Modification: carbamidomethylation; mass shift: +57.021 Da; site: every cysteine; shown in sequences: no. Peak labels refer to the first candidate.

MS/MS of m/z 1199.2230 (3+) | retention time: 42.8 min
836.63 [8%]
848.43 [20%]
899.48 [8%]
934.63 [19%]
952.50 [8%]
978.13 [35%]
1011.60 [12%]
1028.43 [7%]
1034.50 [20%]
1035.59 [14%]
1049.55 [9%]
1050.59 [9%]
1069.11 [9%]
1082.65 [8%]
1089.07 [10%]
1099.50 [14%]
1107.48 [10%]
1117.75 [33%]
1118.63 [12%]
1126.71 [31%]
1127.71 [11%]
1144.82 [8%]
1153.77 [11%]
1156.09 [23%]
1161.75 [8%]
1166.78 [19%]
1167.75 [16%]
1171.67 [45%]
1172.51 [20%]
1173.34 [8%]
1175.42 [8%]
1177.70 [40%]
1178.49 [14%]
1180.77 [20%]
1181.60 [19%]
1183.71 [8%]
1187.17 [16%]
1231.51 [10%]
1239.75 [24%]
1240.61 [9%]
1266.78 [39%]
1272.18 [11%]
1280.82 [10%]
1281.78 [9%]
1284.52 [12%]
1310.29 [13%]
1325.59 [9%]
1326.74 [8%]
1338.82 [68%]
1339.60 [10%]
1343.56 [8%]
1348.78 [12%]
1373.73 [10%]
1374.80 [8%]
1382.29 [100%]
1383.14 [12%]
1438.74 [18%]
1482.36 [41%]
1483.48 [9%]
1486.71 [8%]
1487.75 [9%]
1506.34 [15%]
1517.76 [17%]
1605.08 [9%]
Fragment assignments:
1171.67 → y10
978.13 → y18 2+
1117.75 → b9 or y21-H2O 2+
1126.71 → y21 2+
1239.75 → y23 2+
1156.09 → b21 2+ or y31 3+
1034.50 → y9
848.43 → y8
1172.51 → y10 isotope
934.63 → y17 2+
1506.34 → y27 2+
1035.59 → y9 isotope
1099.50 → b9-H2O
1284.52 → y11
1348.78 → y25 2+
1487.75 → y13 isotope
1325.59 → b11-H2O
1605.08 → b29 2+
1326.74 → b11-H2O isotope
1486.71 → y13
1343.56 → b11
952.50 → b8-H2O
836.63 → y15 2+
899.48 → b7
Candidate: EFLGHWEAM[+15.9949]PEPTVSPVNASDIHWSSSSLPDR at M+1
Est. probability: 60%
Also possible: EFLGHWEAM[+15.9949]PEPTVSPVN[+0.9840]ASDIHWSSSSLPDR (20%); something else (20%)
The extra dalton could be deamidation or an isotope peak.

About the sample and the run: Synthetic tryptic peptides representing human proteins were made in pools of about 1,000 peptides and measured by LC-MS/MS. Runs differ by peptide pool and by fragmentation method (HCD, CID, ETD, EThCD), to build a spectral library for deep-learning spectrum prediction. The sample: run type: standard; material: synthetic tryptic peptide pool. Acquired on Orbitrap Fusion ETD with CID. Fragment m/z values are accurate only to about 0.5. These are synthetic peptides, not a digest.